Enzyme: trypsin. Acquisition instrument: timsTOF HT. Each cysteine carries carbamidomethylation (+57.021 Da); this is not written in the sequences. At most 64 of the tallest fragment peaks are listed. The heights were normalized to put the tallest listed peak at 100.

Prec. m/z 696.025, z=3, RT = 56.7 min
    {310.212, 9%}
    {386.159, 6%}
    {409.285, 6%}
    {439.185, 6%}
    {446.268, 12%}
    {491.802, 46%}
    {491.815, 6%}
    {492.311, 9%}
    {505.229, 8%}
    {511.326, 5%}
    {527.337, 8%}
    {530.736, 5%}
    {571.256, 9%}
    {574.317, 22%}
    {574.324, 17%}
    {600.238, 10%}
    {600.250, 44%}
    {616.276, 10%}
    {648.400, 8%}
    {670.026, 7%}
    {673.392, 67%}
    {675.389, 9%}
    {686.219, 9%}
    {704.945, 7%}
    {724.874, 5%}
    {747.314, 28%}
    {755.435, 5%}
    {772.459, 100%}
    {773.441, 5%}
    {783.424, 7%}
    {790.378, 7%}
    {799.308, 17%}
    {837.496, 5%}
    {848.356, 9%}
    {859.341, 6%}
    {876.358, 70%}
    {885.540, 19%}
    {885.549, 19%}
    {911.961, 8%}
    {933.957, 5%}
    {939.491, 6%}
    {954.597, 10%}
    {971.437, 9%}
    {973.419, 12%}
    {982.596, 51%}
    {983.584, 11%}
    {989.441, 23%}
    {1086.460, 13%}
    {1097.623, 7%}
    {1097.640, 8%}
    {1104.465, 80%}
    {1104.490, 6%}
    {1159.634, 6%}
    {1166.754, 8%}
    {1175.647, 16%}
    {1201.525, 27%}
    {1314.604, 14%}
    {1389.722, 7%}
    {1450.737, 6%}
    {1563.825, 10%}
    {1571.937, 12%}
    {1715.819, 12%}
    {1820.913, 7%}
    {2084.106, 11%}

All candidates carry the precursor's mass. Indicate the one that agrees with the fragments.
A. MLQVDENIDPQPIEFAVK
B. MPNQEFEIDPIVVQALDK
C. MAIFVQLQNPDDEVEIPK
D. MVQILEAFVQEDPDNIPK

MPNQEFEIDPIVVQALDK, labeled B. Matched fragment ions of the b and y series: 0 for A, 15 for B, 0 for C and 1 for D.

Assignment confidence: strong
Fragment matches: 310.212 is int(PIV), 409.285 is int(PIVV), 446.268 is y4, 491.802 is y9++, 505.229 is int(FEID), 574.317 is y5, 600.250 is b5, 616.276 is int(PNQEF), 673.392 is y6, 747.314 is b6, 755.435 is y7-NH3, 772.459 is y7, 859.341 is b7-NH3, 876.358 is b7, 885.540 is y8, 971.437 is b8-H2O, 982.596 is y9, 989.441 is b8, 1086.460 is b9-H2O, 1097.623 is y10, 1104.465 is b9, 1201.525 is b10, 1314.604 is b11
Probable second peptide in the scan: GCSDHEIPENAYIELVEQLKPIVK/4 at m/z 696.11, with 686.219 is b6, 799.308 is b7, 954.597 is y8, 1166.754 is y10, 1571.937 is y13